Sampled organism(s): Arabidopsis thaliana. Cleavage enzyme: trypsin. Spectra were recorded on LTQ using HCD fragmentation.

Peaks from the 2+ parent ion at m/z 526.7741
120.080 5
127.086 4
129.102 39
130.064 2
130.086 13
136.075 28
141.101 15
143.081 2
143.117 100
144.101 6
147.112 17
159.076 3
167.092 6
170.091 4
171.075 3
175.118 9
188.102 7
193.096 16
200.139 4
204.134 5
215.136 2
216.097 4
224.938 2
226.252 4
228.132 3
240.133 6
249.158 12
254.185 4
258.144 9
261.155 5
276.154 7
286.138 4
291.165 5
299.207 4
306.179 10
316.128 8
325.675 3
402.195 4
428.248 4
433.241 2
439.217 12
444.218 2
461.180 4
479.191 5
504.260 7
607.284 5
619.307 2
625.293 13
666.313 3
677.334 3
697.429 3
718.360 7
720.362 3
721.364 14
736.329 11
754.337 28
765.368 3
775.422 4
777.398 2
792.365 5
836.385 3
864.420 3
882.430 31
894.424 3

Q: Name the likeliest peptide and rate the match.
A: (cam)-IKEWYEK, 90%

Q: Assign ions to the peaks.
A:
129.102	y1-H2O
130.086	y1-NH3
136.075	immonium Y
143.117	a1
147.112	y1
258.144	y2-H2O
276.154	y2
299.207	b2
316.128	internal EW
428.248	b3
439.217	y3
444.218	internal KEW
461.180	internal EWY-H2O
479.191	internal EWY
607.284	y4-H2O
625.293	y4
736.329	y5-H2O
754.337	y5
864.420	y6-H2O
882.430	y6

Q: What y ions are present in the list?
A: y1, y2, y3, y4, y5 and y6.

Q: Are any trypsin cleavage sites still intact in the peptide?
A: Yes, 1; the enzyme did not cut after K2.

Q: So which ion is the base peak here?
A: The peak at m/z 143.117 is a1: the first residue (I), charge 1+, minus CO.